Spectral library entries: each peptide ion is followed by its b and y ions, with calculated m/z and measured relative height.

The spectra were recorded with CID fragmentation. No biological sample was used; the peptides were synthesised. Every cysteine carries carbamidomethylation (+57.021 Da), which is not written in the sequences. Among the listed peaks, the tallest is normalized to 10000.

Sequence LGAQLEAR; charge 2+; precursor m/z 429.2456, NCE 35
171.113		2942 b2;
175.119		703 y1;
242.150		1945 b3;
244.645		22 y4^2;
246.156		4207 y2;
308.674		775 y5^2;
344.193		4724 y6^2;
370.208		3430 b4;
372.704		362 y7^2;
375.199		6753 y3;
483.293		1969 b5;
488.283		10000 y4;
612.335		1761 b6;
616.341		5718 y5;
683.372		520 b7;
687.378		4255 y6;
744.400		5801 y7

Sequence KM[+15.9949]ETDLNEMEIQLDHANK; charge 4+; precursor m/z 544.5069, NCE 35
157.089		150 y4^3;
195.431		128 y5^3;
203.094		113 b3^2;
233.126		247 y6^3;
235.130		206 y4^2;
261.156		559 y2;
276.138		558 b2;
292.643		173 y5^2;
311.131		419 b5^2;
313.507		251 y8^3;
332.193		455 y3;
349.185		342 y6^2;
356.521		614 y9^3;
367.673		954 b6^2;
400.201		1235 y10^3;
405.180		527 b3;
413.214		1053 y7^2;
424.695		2269 b7^2;
443.215		1212 y11^3;
469.252		1079 y4;
469.756		5630 y8^2;
481.230		4097 y12^3;
489.216		5859 b8^2;
506.228		1566 b4;
518.924		3503 y13^3;
534.278		8638 y9^2;
554.736		1061 b9^2;
557.267		451 y14^3;
584.279		915 y5;
599.798		10000 y10^2;
615.278		4006 b15^3;
619.257		995 b10^2;
621.255		3828 b5;
633.963		1165 y16^3;
638.957		1761 b16^3;
664.319		7866 y11^2;
675.799		1353 b11^2;
676.972		1497 b17^3;
697.363		550 y6;
721.341		6157 y12^2;
734.339		2025 b6;
739.829		547 b12^2;
777.883		601 y13^2;
796.371		301 b13^2;
825.421		195 y7;
835.396		217 y14^2;
848.382		717 b7;
922.414		162 b15^2;
938.505		75 y8;
950.441		28 y16^2;
977.424		463 b8;
1014.954		22 b17^2;
1067.548		35 y9;
1108.465		9 b9;
1198.589		25 y10;
1237.508		8 b10

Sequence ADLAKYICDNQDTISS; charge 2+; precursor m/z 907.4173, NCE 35
300.155		385 b3;
306.166		211 y3;
371.193		1001 b4;
407.214		208 y4;
468.236		18 b8^2;
499.287		1890 b5;
522.241		287 y5;
525.750		19 b9^2;
646.801		388 b11^2;
650.299		418 y6;
662.351		1460 b6;
704.314		1118 b12^2;
722.325		406 y12^2;
754.838		8774 b13^2;
764.342		985 y7;
775.435		10000 b7;
811.380		6470 b14^2;
814.385		583 y14^2;
854.896		6123 b15^2;
871.899		300 y15^2;
879.369		1687 y8;
935.466		3752 b8;
1039.400		5420 y9;
1050.492		2118 b9;
1152.484		765 y10;
1164.535		830 b10;
1292.594		1790 b11;
1315.547		1148 y11;
1407.621		1110 b12;
1443.642		473 y12;
1508.669		1586 b13;
1514.679		31 y13;
1621.753		338 b14

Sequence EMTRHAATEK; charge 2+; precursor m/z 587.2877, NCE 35
260.142		194 y5^2;
261.090		445 b2;
276.155		1066 y2;
328.153		331 b5^2;
362.138		76 b3;
377.203		1987 y3;
399.190		191 b7^2;
448.240		649 y4;
449.714		10000 b8^2;
457.246		168 y8^2;
514.235		4709 b9^2;
518.239		681 b4;
519.277		171 y5;
522.766		1698 y9^2;
655.298		71 b5;
656.336		121 y6;
726.335		127 b6;
797.372		2317 b7;
812.437		210 y7;
898.420		1432 b8;
913.485		54 y8;
1027.463		1702 b9;
1044.526		102 y9

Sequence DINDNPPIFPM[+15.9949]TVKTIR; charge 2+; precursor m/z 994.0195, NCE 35
288.203		63 y2;
343.161		192 b3;
389.251		479 y3;
458.188		391 b4;
481.279		88 y8^2;
517.346		887 y4;
554.813		451 y9^2;
572.231		535 b5;
611.355		140 y10^2;
616.414		317 y5;
659.881		1025 y11^2;
669.284		397 b6;
708.408		9106 y12^2;
717.462		417 y6;
765.429		10000 y13^2;
766.337		1190 b7;
799.898		235 b14^2;
822.943		733 y14^2;
850.422		329 b15^2;
864.497		446 y7;
879.421		2042 b8;
879.964		2042 y15^2;
906.964		292 b16^2;
936.506		3284 y16^2;
961.550		6187 y8;
1026.489		887 b9;
1108.618		3225 y9;
1123.542		151 b10;
1221.702		858 y10;
1270.577		17 b11;
1318.755		2542 y11;
1371.625		107 b12;
1415.808		3887 y12;
1470.693		400 b13;
1529.851		317 y13;
1598.788		86 b14;
1644.878		49 y14;
1699.836		96 b15;
1812.920		348 b16

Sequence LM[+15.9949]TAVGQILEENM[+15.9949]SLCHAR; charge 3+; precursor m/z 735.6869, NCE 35
246.156		123 y2;
261.127		1111 b2;
272.126		63 y4^2;
362.174		520 b3;
372.185		69 y6^2;
383.215		304 y3;
433.212		399 b4;
445.702		145 y7^2;
532.280		471 b5;
543.246		556 y4;
567.245		344 y9^2;
589.301		162 b6;
631.766		582 y10^2;
656.330		336 y5;
688.308		1108 y11^2;
717.360		1184 b7;
743.362		313 y6;
744.850		434 y12^2;
808.880		682 y13^2;
830.444		268 b8;
837.390		10000 y14^2;
886.925		6792 y15^2;
890.397		362 y7;
943.528		137 b9;
980.452		303 b17^2;
1004.440		222 y8;
1015.971		229 b18^2;
1046.485		626 y18^2;
1072.571		91 b10;
1133.483		165 y9;
1201.613		50 b11;
1262.525		129 y10;
1315.656		29 b12;
1375.609		94 y11;
1462.692		15 b13;
1488.693		17 y12;
1549.724		14 b14;
1616.752		6 y13;
1772.842		19 y15

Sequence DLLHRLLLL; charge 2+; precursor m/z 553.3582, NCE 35
229.118		566 b2;
240.134		9 b4^2;
245.186		771 y2;
314.231		50 y5^2;
318.185		156 b5^2;
342.202		146 b3;
358.270		66 y3;
374.727		1095 b6^2;
382.761		730 y6^2;
431.269		5093 b7^2;
439.303		2042 y7^2;
471.354		120 y4;
479.261		1028 b4;
487.811		10000 b8^2;
495.845		1670 y8^2;
627.455		1143 y5;
635.362		442 b5;
748.446		776 b6;
764.514		2084 y6;
861.531		2365 b7;
877.598		501 y7;
974.615		291 b8;
990.682		9 y8

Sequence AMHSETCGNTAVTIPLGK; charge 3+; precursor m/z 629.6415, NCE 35
203.085		67 b2;
204.134		340 y2;
214.092		51 b4^2;
264.181		60 y5^2;
317.218		158 y3;
329.137		74 b6^2;
340.144		351 b3;
364.239		411 y7^2;
409.152		391 b7^2;
414.271		10000 y4;
427.176		391 b4;
437.663		443 b8^2;
450.282		393 y9^2;
494.684		701 b9^2;
507.303		465 y10^2;
527.355		2998 y5;
545.208		3667 b10^2;
556.218		2935 b5;
580.727		8931 b11^2;
615.829		1492 y12^2;
628.403		586 y6;
657.266		566 b6;
666.353		229 y13^2;
680.785		1967 b13^2;
727.471		9429 y7;
737.327		1379 b14^2;
774.390		132 y15^2;
798.508		2546 y8;
817.297		388 b7;
842.395		620 b16^2;
870.906		246 b17^2;
874.318		346 b8;
899.556		655 y9;
988.361		1138 b9;
1070.620		141 y11;
1089.409		234 b10;
1160.446		595 b11;
1259.514		148 b12

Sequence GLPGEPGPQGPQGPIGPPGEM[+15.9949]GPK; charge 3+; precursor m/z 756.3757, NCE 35
244.166		164 y2;
268.166		58 b3;
289.136		33 y5^2;
301.187		191 y3;
317.647		59 y6^2;
325.187		127 b4;
366.173		128 y7^2;
414.700		1016 y8^2;
443.210		653 y9^2;
448.222		153 y4;
454.230		1991 b5;
548.279		628 y11^2;
551.282		353 b6;
576.790		378 y12^2;
577.265		653 y5;
608.304		605 b7;
634.286		428 y6;
689.345		1048 y14^2;
705.357		290 b8;
717.856		2043 y15^2;
731.339		844 y7;
781.885		182 y16^2;
828.392		1893 y8;
830.412		424 y17^2;
833.415		704 b9;
858.922		261 y18^2;
885.413		1122 y9;
890.437		396 b10;
907.449		10000 y19^2;
987.489		626 b11;
998.498		191 y10;
1000.481		280 y21^2;
1049.007		285 y22^2;
1095.550		404 y11;
1105.549		99 y23^2;
1115.548		709 b12;
1152.572		468 y12;
1172.569		499 b13;
1269.622		47 b14;
1280.630		78 y13;
1382.706		290 b15;
1434.705		56 y15;
1439.728		312 b16

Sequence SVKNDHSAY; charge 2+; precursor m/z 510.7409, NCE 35
182.081		2085 y1;
187.108		2194 b2;
215.126		6 b4^2;
239.108		32 y4^2;
253.118		1466 y2;
315.203		176 b3;
340.150		977 y3;
341.169		2019 b6^2;
384.685		5674 b7^2;
417.691		9023 y7^2;
420.204		10000 b8^2;
429.246		2133 b4;
467.225		1241 y8^2;
477.209		1515 y4;
544.273		1332 b5;
592.236		574 y5;
681.331		4275 b6;
706.279		3210 y6;
768.363		1936 b7;
834.374		5942 y7;
839.401		938 b8;
933.442		22 y8

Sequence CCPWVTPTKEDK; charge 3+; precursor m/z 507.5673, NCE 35
147.113		544 y1;
196.095		88 y3^2;
260.142		748 y4^2;
262.140		1755 y2;
321.069		1681 b2;
359.193		1979 y6^2;
391.182		189 y3;
409.716		1852 y7^2;
418.121		2100 b3;
459.251		714 y8^2;
519.277		172 y4;
552.290		403 y9^2;
565.760		4392 b9^2;
600.817		10000 y10^2;
604.201		1310 b4;
620.325		368 y5;
630.281		2438 b10^2;
680.832		864 y11^2;
687.794		790 b11^2;
703.269		1982 b5;
717.378		2673 y6;
804.317		498 b6;
818.425		604 y7;
901.370		145 b7;
917.494		275 y8;
1002.417		51 b8;
1103.573		50 y9;
1130.512		14 b9

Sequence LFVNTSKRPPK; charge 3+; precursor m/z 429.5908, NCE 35
147.113		32 y1;
171.113		7 y3^2;
244.166		39 y2;
249.163		24 y4^2;
261.160		3130 b2;
313.211		35 y5^2;
341.218		233 y3;
356.727		148 y6^2;
360.228		197 b3;
473.777		548 b8^2;
474.271		548 b4;
497.319		145 y4;
513.806		511 y9^2;
522.303		45 b9^2;
570.830		247 b10^2;
575.319		29 b5;
587.341		10000 y10^2;
625.414		79 y5;
662.351		14 b6;
712.446		76 y6;
813.494		60 y7;
927.537		11 y8;
946.547		12 b8;
1140.652		1 b10

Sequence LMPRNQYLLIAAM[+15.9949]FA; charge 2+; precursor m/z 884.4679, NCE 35
342.185		10 b3;
384.159		809 y3;
452.229		84 b7^2;
455.196		764 y4;
498.286		174 b4;
526.233		1885 y5;
565.313		291 b9^2;
612.329		182 b5;
621.855		446 b10^2;
639.317		1475 y6;
657.374		1063 b11^2;
692.892		2229 b12^2;
740.387		757 b6;
752.401		1750 y7;
762.406		10000 y13^2;
766.410		4529 b13^2;
827.926		1427 y14^2;
839.944		6523 b14^2;
865.485		740 y8;
903.451		644 b7;
1016.535		2013 b8;
1028.548		250 y9;
1129.619		3052 b9;
1156.607		35 y10;
1242.703		7324 b10;
1270.650		116 y11;
1313.740		2627 b11;
1384.777		1873 b12;
1426.751		102 y12;
1523.804		256 y13;
1531.812		184 b13

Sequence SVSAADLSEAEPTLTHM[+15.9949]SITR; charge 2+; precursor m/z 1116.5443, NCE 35
345.177		128 b4;
389.251		159 y3;
416.214		54 b5;
476.283		267 y4;
531.241		166 b6;
586.808		86 y10^2;
623.318		381 y5;
644.325		235 b7;
651.330		67 y11^2;
686.848		107 y12^2;
731.357		240 b8;
751.369		126 y13^2;
760.377		1190 y6;
794.885		183 y14^2;
805.389		46 b16^2;
851.427		1571 y15^2;
860.400		153 b9;
861.425		1495 y7;
878.907		102 b17^2;
908.941		220 y16^2;
922.423		42 b18^2;
931.437		363 b10;
944.459		362 y17^2;
974.509		599 y8;
978.965		149 b19^2;
979.978		229 y18^2;
1023.494		1126 y19^2;
1029.488		42 b20^2;
1060.479		967 b11;
1073.028		266 y20^2;
1075.556		1678 y9;
1157.532		59 b12;
1172.609		10000 y10;
1258.580		98 b13;
1301.652		2856 y11;
1371.664		258 b14;
1372.689		2610 y12;
1472.712		294 b15;
1501.732		1080 y13;
1588.764		2223 y14;
1609.770		329 b16;
1701.848		601 y15;
1756.806		268 b17;
1816.875		279 y16;
1843.838		41 b18;
1887.912		107 y17;
1956.922		150 b19;
1958.949		54 y18